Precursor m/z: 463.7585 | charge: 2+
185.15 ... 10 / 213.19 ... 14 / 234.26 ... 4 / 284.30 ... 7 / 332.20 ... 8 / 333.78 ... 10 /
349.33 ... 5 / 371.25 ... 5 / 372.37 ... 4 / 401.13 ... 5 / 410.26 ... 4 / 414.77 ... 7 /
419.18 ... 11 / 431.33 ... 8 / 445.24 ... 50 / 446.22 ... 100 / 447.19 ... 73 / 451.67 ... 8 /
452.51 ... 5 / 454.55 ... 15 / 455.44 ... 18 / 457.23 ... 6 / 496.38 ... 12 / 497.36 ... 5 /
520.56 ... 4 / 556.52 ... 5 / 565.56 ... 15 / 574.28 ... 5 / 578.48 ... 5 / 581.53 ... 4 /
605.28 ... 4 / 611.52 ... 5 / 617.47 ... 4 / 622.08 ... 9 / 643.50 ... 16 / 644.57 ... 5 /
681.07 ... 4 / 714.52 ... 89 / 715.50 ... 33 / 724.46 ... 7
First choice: VIAFFSSR
Match confidence: almost certain, 99%
Formula: C44H67N11O11
Calculated mass: 925.5022 Da
Error: +0.3 ppm
Intensity explained: 36%
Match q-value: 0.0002
Neutral mass: 925.502 Da
Peaks accounted for: a2 at 185.15; b2 at 213.19; b3 at 284.30; y3-NH3 at 332.20; y3 at 349.33; b4 at 431.33; y4 at 496.38; y4 13C at 497.36; b5 at 578.48; y5 at 643.50; y5 13C at 644.57; y6 at 714.52; y6 13C at 715.50

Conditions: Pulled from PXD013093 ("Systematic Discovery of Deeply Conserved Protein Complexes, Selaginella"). The sample was prepared from Selaginella moellendorffii. Recorded for this sample: run type: fraction series; material: green tissue; extract: native protein extract, size exclusion chromatography; fraction: SEC fraction 05. Proteolysis: trypsin. The data come from Orbitrap Fusion Lumos. Fragment tolerance: 0.5 m/z.